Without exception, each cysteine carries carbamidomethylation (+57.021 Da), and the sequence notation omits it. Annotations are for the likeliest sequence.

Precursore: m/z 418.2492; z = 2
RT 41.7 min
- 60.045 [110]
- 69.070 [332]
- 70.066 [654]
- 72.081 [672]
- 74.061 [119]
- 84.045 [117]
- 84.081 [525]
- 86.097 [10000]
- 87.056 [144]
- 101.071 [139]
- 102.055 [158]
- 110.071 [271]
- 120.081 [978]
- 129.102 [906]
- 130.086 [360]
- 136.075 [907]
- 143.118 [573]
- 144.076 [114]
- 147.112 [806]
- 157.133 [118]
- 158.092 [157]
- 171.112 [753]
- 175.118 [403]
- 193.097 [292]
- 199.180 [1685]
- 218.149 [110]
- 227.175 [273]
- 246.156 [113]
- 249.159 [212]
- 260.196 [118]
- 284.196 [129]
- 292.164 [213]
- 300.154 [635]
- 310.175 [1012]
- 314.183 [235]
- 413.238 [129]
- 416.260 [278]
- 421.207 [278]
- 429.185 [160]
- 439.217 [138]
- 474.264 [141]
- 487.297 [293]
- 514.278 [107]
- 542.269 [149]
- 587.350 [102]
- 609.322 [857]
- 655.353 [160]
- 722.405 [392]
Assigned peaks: 147.112 y(1) +K, 310.175 y(2) +Y, 439.217 y(3) +E, 609.322 y(5) +GL, 722.405 y(6) +L, 227.175 b(2) +IL, 284.196 b(3) +G, 129.102 y(1)-H2O, 130.086 y(1)-NH3, 292.164 y(2)-H2O, 421.207 y(3)-H2O, 199.180 a(2), 143.118 internal LG-CO, 171.112 internal LG, 300.154 internal GLE, 413.238 internal LGLE, 84.045 E-H2O immonium, 84.081 K-NH3 immonium, 86.097 L/I immonium, 102.055 E immonium, 136.075 Y immonium
Candidates:
- ILGLEYK | 0.99
Error: -1.5 ppm
Matched intensity: 76%
Cleavages seen: 6 of 6
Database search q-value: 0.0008
Taxon: Phaeodactylum tricornutum
Precursor neutral mass: 834.484 Da

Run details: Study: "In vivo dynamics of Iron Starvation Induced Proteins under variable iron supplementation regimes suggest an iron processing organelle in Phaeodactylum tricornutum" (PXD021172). The sample under study is from Phaeodactylum tricornutum. Sample conditions: material: cells. Protease: trypsin. Analysis was carried out on Q Exactive Plus.